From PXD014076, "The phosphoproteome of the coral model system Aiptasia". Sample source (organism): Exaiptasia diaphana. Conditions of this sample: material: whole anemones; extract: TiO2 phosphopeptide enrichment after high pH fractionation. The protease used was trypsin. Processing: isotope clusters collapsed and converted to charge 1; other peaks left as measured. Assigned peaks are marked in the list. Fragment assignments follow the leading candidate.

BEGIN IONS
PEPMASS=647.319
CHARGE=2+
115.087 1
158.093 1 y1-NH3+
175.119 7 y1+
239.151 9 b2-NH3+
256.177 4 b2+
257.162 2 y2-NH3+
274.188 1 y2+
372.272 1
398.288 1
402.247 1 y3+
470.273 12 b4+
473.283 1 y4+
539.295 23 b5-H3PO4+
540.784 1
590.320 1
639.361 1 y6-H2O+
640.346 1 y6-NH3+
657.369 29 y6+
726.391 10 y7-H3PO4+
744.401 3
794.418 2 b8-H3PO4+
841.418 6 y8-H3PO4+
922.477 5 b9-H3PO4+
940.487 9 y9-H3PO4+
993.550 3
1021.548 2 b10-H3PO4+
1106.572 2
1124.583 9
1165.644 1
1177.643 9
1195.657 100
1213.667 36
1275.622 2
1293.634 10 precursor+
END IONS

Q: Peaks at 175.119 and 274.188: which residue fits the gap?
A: The match is valine (V): gap 99.069, residue mass 99.068.

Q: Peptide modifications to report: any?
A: Yes, list phosphorylation on S5.

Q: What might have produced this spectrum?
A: VRVDS[Phospho]PSAQVR
Conf.: confident

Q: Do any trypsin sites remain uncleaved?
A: 1 altogether: after R2.